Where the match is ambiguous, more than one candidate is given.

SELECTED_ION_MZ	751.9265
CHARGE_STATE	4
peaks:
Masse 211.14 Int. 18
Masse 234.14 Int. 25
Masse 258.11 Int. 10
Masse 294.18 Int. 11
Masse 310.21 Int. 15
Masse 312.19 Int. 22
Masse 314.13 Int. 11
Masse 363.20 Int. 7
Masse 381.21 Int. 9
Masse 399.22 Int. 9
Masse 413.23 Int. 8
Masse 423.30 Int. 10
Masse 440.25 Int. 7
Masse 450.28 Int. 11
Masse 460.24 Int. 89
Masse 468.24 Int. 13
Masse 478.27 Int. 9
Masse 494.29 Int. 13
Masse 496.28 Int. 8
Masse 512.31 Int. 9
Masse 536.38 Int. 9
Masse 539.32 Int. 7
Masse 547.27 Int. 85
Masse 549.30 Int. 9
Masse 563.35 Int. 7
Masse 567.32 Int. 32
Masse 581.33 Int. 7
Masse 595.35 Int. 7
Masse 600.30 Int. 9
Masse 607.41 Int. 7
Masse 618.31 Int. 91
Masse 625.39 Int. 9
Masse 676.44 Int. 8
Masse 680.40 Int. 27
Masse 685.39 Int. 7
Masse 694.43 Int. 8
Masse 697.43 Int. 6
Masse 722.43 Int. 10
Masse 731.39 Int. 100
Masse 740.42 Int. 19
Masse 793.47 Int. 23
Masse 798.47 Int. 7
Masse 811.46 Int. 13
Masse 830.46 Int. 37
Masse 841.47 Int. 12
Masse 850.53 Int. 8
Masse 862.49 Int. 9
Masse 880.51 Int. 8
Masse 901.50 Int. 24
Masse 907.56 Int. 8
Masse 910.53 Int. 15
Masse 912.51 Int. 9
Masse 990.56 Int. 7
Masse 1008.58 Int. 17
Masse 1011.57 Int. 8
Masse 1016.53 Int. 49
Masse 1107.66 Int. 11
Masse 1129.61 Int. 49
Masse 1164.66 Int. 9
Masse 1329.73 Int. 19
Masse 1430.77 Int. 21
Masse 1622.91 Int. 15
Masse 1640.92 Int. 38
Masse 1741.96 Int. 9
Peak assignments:
int(PL): 211.14
y2: 234.14
b3: 258.11
int(TPL-18): 294.18
int(PLV): 310.21
int(TPL): 312.19
int(SPE): 314.13
int(PLTS): 399.22
int(PLVL): 423.30
a5: 440.25
y4: 460.24
b5: 468.24
int(PLTSI): 512.31
int(PLVLL): 536.38
a6: 539.32
y5: 547.27
b6-18: 549.30
b6: 567.32
y6-18: 600.30
y6: 618.31
int(PLTSIL): 625.39
b7: 680.40
y7: 731.39
y8: 830.46
b9: 880.51
y9: 901.50
y18-17^2+: 912.51
b11-18: 990.56
b11: 1008.58
y10: 1016.53
y11: 1129.61
b13: 1164.66
y13: 1329.73
y14: 1430.77
y16-18: 1622.91
y16: 1640.92
y17: 1741.96
Best candidate: ADAPLVLLSAGVGVTPLTSILDAVLASPESK (very high)
Mods: none; Calculated mass: 3003.6744 Da; Error: +0.8 ppm; Matched intensity: 78%; Bonds covered: 20 of 30; Neutral mass: 3003.677 Da; Order not shown by the fragments: A1-A3, P4-L5, L8-S9, A10-G11, V12-G13, P16-L17, S19-I20, P28-E29, S30-K31

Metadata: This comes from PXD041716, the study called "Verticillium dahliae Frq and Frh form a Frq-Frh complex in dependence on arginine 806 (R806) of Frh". The analysed material came from Verticillium dahliae JR2. Sample conditions: strain: JR2; material: mycelium; medium: simulated xylem medium; time: 2 days; extract: GFP pull-down eluate. The proteins underwent trypsin digestion. The mass spectrometer used for acquisition was Q Exactive HF. The peak lists were processed by MaxQuant, which moves fragments of known charge to their 1+ m/z.